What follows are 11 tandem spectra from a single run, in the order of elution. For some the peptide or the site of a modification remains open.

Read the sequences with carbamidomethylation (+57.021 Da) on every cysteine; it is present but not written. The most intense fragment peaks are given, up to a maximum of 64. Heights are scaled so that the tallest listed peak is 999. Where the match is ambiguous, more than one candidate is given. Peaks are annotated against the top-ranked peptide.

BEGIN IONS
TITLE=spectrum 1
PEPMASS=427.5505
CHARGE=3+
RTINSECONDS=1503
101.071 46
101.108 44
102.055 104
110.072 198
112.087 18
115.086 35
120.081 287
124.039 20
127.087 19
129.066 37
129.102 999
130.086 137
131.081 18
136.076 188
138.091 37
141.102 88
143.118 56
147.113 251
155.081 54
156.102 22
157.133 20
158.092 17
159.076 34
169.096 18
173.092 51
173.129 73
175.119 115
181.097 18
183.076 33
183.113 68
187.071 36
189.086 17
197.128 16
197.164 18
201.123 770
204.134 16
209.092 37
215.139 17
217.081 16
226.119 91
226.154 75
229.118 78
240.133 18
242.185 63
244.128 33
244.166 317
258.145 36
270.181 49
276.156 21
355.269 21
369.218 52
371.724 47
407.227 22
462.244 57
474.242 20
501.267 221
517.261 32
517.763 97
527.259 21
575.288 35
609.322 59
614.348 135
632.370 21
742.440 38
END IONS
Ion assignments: 147.113 is y1, 244.166 is y2, 407.227 is y3, 609.322 is y5, 462.244 is y8^2, 229.118 is b2, 129.102 is y1-18, 130.086 is y1-17, 226.154 is y2-18, 517.763 is y9-18^2, 201.123 is a2, 101.108 is Imm-K, 102.055 is Imm-E, 136.076 is Imm-Y
First choice: DLEADKTTYPK [0.98]
Calculated monoisotopic mass: 1279.6296 Da
Error: +0.1 ppm
Cleavages seen: 6 of 10
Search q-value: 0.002
Measured neutral mass: 1279.630 Da

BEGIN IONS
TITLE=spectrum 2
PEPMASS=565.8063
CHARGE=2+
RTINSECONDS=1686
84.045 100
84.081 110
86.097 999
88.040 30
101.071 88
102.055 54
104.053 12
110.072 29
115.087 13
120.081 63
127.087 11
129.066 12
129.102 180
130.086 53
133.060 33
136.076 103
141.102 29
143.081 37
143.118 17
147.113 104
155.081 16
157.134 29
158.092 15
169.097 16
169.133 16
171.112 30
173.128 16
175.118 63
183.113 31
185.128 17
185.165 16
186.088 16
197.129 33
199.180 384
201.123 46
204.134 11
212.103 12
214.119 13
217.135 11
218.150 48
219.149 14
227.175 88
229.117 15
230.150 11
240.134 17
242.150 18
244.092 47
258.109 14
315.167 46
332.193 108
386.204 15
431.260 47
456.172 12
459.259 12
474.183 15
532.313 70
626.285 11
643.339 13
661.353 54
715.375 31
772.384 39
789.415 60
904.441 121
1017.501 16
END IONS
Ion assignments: 147.113 is y1, 218.150 is y2, 332.193 is y3, 431.260 is y4, 532.313 is y5, 661.353 is y6, 789.415 is y7, 904.441 is y8, 1017.501 is y9, 227.175 is b2, 129.102 is y1-18, 130.086 is y1-17, 201.123 is y2-17, 315.167 is y3-17, 643.339 is y6-18, 772.384 is y7-17, 386.204 is y7-18^2, 199.180 is a2, 158.092 is internal NA-28, 186.088 is internal NA, 214.119 is internal VN, 229.117 is internal LD, 244.092 is internal DQ, 258.109 is internal QE, 474.183 is internal DQET, 84.045 is Imm-E-18, 84.081 is Imm-K-17, 86.097 is Imm-L/I, 88.040 is Imm-D, 101.071 is Imm-Q, 102.055 is Imm-E
First choice: LLDQETVNAK [0.99]
Calculated monoisotopic mass: 1129.5979 Da
Error: +0.1 ppm
Cleavages seen: 9 of 9
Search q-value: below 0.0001
Measured neutral mass: 1129.598 Da

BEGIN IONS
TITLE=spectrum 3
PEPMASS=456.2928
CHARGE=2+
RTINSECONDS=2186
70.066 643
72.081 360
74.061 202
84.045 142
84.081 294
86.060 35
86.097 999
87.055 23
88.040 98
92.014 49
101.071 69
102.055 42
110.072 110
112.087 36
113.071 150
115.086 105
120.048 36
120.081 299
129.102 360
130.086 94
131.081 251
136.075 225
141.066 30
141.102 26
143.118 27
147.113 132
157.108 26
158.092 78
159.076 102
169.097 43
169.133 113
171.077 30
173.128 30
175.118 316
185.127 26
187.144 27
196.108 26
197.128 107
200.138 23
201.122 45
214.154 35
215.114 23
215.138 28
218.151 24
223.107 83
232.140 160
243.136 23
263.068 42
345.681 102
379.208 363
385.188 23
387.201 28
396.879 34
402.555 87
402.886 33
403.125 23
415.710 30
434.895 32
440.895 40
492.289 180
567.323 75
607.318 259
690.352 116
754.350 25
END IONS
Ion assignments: no ion series assigned
First choice: unidentified
Measured neutral mass: 910.571 Da

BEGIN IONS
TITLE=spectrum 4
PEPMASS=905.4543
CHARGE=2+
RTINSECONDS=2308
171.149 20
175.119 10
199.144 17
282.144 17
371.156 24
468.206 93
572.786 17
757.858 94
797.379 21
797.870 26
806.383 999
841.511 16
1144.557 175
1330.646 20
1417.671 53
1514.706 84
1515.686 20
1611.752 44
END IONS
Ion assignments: 175.119 is y1, 1144.557 is y11, 572.786 is y11^2, 1417.671 is y14, 1514.706 is y15, 757.858 is y15^2, 1611.752 is y16, 806.383 is y16^2, 199.144 is b2, 797.379 is y16-18^2, 797.870 is y16-17^2, 171.149 is a2, 282.144 is internal PPS, 371.156 is internal PSGE, 468.206 is internal PPSGE
First choice: VVPPSGEPTNGEEAALSR [0.90]
Calculated monoisotopic mass: 1808.8905 Da
Error: +2.0 ppm
Cleavages seen: 5 of 17
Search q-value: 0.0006
Measured neutral mass: 1808.894 Da

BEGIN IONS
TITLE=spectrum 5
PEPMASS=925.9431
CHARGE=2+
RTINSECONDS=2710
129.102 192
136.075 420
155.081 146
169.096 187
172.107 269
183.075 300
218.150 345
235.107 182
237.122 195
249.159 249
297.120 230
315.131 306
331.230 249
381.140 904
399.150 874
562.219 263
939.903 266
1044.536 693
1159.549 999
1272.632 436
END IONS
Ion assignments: 218.150 is y2, 331.230 is y3, 1044.536 is y10, 1159.549 is y11, 1272.632 is y12, 315.131 is b3, 129.102 is y1-18, 183.075 is b2-17, 297.120 is b3-18, 399.150 is b4-17, 562.219 is b5-17, 172.107 is a2, 136.075 is Imm-Y
First choice: QADTYIDGQGNEVEIAK [0.90]
Calculated monoisotopic mass: 1849.8694 Da
Error: +1.2 ppm
Cleavages seen: 6 of 16
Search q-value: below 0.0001
Measured neutral mass: 1849.872 Da

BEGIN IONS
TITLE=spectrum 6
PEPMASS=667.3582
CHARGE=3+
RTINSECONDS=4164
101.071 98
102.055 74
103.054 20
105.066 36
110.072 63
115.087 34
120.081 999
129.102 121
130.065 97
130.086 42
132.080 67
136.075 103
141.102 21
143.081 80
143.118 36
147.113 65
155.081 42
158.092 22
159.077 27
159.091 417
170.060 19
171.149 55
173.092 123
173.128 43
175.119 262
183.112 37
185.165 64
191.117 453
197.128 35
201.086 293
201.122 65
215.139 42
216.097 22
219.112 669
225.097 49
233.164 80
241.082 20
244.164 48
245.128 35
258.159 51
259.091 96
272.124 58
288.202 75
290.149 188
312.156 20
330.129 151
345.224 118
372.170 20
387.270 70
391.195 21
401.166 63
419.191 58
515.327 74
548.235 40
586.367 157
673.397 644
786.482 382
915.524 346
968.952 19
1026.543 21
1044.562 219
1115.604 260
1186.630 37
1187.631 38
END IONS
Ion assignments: no ion series assigned
First choice: no reliable match
Measured neutral mass: 1999.053 Da
Several fragments fit a peptide of similar m/z: FAAEEISAQVLR, 2+, precursor 667.36. Ions: 175.119 is y1, 219.112 is b2, 288.202 is y2, 290.149 is b3, 387.270 is y3, 419.191 is b4, 515.327 is y4, 548.235 is b5, 586.367 is y5, 673.397 is y6, 786.482 is y7, 915.524 is y8, 1044.562 is y9, 1115.604 is y10

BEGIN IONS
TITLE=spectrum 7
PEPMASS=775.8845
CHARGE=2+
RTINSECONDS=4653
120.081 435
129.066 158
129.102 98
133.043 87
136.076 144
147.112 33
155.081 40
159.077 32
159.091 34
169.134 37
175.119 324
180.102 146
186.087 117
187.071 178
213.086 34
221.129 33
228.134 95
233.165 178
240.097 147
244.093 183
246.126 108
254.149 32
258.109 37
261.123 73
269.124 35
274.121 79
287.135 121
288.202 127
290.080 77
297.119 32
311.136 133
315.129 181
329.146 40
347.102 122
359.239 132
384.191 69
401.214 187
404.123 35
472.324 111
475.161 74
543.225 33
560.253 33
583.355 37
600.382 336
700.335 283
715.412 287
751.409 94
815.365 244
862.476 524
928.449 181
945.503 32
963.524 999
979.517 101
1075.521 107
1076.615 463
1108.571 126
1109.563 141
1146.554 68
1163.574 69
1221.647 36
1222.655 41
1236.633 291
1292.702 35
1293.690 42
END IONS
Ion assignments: no ion series assigned
First choice: no confident match
Measured neutral mass: 1549.754 Da

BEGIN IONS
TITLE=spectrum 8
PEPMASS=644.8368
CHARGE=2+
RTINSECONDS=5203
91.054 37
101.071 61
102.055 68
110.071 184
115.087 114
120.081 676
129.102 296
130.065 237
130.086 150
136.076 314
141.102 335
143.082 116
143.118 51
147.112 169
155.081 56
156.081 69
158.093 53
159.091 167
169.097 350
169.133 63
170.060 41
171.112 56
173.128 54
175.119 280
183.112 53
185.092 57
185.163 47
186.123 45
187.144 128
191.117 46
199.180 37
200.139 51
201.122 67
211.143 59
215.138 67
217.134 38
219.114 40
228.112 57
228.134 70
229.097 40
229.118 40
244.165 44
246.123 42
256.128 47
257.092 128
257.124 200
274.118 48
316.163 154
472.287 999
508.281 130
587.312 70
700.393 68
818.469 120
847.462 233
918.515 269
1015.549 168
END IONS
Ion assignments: 175.119 is y1, 472.287 is y4, 587.312 is y5, 700.393 is y6, 847.462 is y7, 918.515 is y8, 1015.549 is y9, 508.281 is y9^2, 274.118 is b2, 158.093 is y1-17, 246.123 is a2, 141.102 is internal PA-28, 169.097 is internal PA, 173.128 is internal SL-28, 183.112 is internal SL-18, 185.092 is internal SP, 191.117 is internal AF-28, 201.122 is internal SL, 219.114 is internal AF, 229.118 is internal LD, 256.128 is internal SPA, 316.163 is internal PAF, 120.081 is Imm-F, 159.091 is Imm-W
First choice: WSPAFLDPSLR [0.99]
Calculated monoisotopic mass: 1287.6612 Da
Error: -1.6 ppm
Cleavages seen: 7 of 10
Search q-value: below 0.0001
Measured neutral mass: 1287.659 Da

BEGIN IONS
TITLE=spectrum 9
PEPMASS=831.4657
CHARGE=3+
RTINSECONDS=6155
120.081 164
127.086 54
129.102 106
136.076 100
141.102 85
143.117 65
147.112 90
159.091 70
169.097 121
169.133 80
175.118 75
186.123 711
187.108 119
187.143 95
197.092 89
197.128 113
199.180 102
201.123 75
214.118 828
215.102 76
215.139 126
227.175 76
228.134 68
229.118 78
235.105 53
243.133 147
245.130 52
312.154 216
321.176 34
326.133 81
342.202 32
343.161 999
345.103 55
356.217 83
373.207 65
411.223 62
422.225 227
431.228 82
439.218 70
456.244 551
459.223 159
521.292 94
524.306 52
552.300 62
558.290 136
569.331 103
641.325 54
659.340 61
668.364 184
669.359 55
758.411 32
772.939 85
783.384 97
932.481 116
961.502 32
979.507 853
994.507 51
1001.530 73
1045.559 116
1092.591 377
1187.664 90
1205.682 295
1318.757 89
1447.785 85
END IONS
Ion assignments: no ion series assigned
First choice: no confident match
Measured neutral mass: 2491.375 Da
Several fragments fit a peptide of similar m/z: NVEIILPVDFVTSSK, 2+, precursor 830.96. Ions: 147.112 is y1, 214.118 is b2, 321.176 is y3, 343.161 is b3, 422.225 is y4, 456.244 is b4, 521.292 is y5, 569.331 is b5, 668.364 is y6, 783.384 is y7, 979.507 is y9, 1092.591 is y10, 1205.682 is y11, 1318.757 is y12

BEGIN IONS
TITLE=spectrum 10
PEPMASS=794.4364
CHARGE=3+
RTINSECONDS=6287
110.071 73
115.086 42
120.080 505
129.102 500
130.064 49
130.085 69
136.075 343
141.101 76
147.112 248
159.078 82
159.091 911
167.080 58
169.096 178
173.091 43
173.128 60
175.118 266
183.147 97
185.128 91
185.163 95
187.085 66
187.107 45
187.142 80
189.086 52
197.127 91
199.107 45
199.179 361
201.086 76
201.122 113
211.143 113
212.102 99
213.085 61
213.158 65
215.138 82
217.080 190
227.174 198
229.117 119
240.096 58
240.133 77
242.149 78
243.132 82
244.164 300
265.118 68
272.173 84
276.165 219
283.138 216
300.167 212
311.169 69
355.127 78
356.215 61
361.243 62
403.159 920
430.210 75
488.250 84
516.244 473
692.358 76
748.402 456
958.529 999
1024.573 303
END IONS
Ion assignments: no ion series assigned
First choice: unknown
Measured neutral mass: 2380.287 Da

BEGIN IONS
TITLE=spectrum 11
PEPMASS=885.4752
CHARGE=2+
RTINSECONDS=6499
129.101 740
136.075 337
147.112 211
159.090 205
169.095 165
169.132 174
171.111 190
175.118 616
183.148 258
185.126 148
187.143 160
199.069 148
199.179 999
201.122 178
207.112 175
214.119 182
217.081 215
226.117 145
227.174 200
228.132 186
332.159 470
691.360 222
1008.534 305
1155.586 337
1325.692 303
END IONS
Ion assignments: 147.112 is y1, 691.360 is y6, 1008.534 is y9, 1155.586 is y10, 1325.692 is y12, 185.126 is b2, 332.159 is b3, 129.101 is y1-18
First choice: LAM(ox)IGLFGFLSESQLK [0.90]
Calculated monoisotopic mass: 1768.9433 Da
Error: -4.2 ppm
Cleavages seen: 7 of 15
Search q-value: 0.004
Measured neutral mass: 1768.936 Da

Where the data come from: Taxonomy: Phaeocystis antarctica. The proteins were cleaved with trypsin. Acquired on Q Exactive.